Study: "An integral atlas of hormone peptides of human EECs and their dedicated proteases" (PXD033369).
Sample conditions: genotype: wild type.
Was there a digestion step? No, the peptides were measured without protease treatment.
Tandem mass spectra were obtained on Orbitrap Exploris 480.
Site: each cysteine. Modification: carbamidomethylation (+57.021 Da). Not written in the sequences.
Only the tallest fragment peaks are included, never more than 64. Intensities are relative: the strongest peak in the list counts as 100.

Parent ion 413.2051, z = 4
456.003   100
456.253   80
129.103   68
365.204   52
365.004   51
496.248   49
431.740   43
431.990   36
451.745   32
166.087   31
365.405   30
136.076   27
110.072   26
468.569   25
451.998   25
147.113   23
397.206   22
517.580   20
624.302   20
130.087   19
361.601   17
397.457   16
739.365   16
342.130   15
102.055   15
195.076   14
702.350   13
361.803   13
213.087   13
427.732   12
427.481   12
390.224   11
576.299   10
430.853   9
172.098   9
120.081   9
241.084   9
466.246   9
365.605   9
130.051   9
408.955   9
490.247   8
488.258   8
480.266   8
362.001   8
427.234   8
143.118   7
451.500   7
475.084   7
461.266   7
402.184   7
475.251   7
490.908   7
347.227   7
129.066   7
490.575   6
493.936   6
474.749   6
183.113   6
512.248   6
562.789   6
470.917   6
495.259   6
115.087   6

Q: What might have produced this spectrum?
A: VM(ox)GVNHEKYDNSLK
Probability: 99%

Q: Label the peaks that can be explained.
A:
129.103  y1-H2O
136.076  Y immonium
110.072  H immonium
468.569  y12+++
147.113  y1
397.206  p-CH4SO++++
517.580  y13+++
624.302  y10++
130.087  y1-NH3
397.457  p-CH4SO++++ isotope
739.365  y6
102.055  E immonium
702.350  y12++
576.299  y5
408.955  p-NH3++++
490.247  y8-NH3++
461.266  y4
347.227  y3
183.113  b2-CH4SO

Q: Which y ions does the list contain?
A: y1, y3, y4, y5, y6, y10, y12 and y13.

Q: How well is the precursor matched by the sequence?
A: The calculated m/z is 413.2043, so the error is +2.0 ppm.